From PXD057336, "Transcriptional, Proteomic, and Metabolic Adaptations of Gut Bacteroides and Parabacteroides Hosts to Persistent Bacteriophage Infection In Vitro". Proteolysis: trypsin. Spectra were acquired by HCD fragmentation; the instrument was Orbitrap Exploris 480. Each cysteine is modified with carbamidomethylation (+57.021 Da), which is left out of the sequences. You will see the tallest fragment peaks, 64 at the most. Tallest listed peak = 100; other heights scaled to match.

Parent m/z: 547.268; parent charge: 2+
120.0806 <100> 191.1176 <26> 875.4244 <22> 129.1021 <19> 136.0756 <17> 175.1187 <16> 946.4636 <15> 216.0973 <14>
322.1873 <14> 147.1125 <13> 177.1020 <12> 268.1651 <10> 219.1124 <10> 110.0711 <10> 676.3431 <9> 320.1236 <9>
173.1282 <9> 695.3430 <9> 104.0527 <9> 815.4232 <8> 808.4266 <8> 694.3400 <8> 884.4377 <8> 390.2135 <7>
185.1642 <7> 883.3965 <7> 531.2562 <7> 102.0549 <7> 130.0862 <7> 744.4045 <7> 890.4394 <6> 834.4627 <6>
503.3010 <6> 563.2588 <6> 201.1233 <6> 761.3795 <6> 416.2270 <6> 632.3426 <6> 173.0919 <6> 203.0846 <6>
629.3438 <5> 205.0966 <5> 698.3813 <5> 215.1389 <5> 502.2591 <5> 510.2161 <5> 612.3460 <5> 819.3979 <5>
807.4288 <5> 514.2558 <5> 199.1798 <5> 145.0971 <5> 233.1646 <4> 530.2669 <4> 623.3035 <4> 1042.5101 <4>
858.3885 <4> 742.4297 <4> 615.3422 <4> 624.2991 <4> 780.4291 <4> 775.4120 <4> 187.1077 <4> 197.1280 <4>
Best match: FANEELGWK
How sure: 0.99
Formula: C51H72N12O15 | Monoisotopic mass: 1092.5240 Da | Explained intensity: 41% | Bond coverage: 7 of 8 | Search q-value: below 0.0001 | Measured neutral mass: 1092.521 Da | Order taken from the database: G7-W8
Identified fragments: 147.1125 -> y1; 390.2135 -> y3; 503.3010 -> y4; 632.3426 -> y5; 761.3795 -> y6; 875.4244 -> y7; 946.4636 -> y8; 219.1124 -> b2; 129.1021 -> y1-H2O; 130.0862 -> y1-NH3; 191.1176 -> a2; 102.0549 -> immonium E; 120.0806 -> immonium F
Further peaks fit a co-eluting peptide: TNVLTASAGEAIMAHR/3 at m/z 547.95, with 175.1187 -> y1; 216.0973 -> b2; 514.2558 -> y4; 815.4232 -> b9; 884.4377 -> y8; 1042.5101 -> y10